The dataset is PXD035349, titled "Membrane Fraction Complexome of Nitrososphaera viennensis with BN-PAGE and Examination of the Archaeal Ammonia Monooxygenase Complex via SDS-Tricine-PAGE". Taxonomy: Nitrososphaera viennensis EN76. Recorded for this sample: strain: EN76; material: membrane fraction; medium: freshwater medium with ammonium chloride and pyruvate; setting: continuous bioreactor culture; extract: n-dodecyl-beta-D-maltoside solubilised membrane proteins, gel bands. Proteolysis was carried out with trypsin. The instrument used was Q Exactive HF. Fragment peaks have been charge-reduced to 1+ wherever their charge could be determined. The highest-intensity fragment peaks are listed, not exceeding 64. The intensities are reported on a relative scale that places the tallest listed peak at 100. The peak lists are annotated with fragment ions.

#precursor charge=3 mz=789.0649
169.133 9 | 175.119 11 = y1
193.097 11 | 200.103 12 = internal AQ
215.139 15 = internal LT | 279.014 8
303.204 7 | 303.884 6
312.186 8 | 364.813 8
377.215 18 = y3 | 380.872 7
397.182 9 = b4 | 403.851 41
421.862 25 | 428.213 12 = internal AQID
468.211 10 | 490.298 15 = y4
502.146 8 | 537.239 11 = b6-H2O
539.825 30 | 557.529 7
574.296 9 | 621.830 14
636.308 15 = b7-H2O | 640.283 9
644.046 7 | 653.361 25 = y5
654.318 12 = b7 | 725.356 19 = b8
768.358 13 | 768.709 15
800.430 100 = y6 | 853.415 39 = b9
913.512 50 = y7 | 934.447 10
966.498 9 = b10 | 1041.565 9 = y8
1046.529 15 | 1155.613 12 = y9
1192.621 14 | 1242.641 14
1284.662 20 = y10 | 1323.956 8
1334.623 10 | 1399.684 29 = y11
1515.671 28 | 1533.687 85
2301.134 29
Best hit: ATHSASVAQIDENQIFYLTTR
Confidence: 99%
Modifications: none; Molecular formula: C103H161N29O35; Calculated mass: 2364.1710 Da; Error: +0.8 ppm; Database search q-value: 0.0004; Protein match: Putative FeS cluster assembly protein sufD (sufD, A0A060HQN8); Protein positions: 376-396; Order taken from the database: A1-S4, A5-V7